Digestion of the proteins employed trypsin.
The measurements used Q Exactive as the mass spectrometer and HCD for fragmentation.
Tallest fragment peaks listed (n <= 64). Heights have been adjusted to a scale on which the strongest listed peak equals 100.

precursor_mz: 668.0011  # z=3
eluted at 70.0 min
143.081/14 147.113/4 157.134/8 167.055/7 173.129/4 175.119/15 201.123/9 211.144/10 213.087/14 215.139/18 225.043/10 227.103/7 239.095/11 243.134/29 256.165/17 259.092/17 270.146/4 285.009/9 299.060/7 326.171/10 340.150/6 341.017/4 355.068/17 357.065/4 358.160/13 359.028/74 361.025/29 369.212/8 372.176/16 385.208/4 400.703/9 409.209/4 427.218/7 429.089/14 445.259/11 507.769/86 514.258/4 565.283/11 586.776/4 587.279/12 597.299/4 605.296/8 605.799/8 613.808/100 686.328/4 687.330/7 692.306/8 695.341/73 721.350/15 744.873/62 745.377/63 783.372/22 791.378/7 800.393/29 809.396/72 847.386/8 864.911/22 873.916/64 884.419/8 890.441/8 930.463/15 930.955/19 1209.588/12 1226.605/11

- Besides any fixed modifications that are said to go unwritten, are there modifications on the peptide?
  The answer is no.

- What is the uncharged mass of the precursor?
  The calculation (m/z − 1.00728) × 3 returns 2000.981 Da.

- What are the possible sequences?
  1) AALEEVYPDLTPEENRR, confident

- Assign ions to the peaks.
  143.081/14[b2] 147.113/4[n/a] 157.134/8[n/a] 167.055/7[n/a] 173.129/4[n/a] 175.119/15[y1] 201.123/9[n/a] 211.144/10[n/a] 213.087/14[internal-PD] 215.139/18[internal-LT] 225.043/10[n/a] 227.103/7[internal-PE] 239.095/11[n/a] 243.134/29[internal-LE] 256.165/17[b3] 259.092/17[internal-EE] 270.146/4[n/a] 285.009/9[n/a] 299.060/7[n/a] 326.171/10[internal-PDL] 340.150/6[internal-EEV-H2O] 341.017/4[n/a] 355.068/17[n/a] 357.065/4[n/a] 358.160/13[internal-EEV] 359.028/74[n/a] 361.025/29[n/a] 369.212/8[n/a] 372.176/16[internal-LEE] 385.208/4[b4] 400.703/9[y6++] 409.209/4[n/a] 427.218/7[internal-PDLT] 429.089/14[n/a] 445.259/11[y3] 507.769/86[y8++] 514.258/4[n/a] 565.283/11[y9++] 586.776/4[n/a] 587.279/12[n/a] 597.299/4[n/a] 605.296/8[y10-NH3++] 605.799/8[y10-NH3++ 13C] 613.808/100[y10++] 686.328/4[n/a] 687.330/7[n/a] 692.306/8[n/a] 695.341/73[y11++] 721.350/15[n/a] 744.873/62[y12++] 745.377/63[y12++ 13C] 783.372/22[y6-NH3] 791.378/7[n/a] 800.393/29[y6] 809.396/72[y13++] 847.386/8[n/a] 864.911/22[y14-H2O++] 873.916/64[y14++] 884.419/8[y7-NH3] 890.441/8[n/a] 930.463/15[y15++] 930.955/19[n/a] 1209.588/12[y10-NH3] 1226.605/11[y10]

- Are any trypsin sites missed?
  The number of missed sites is 1: after R16.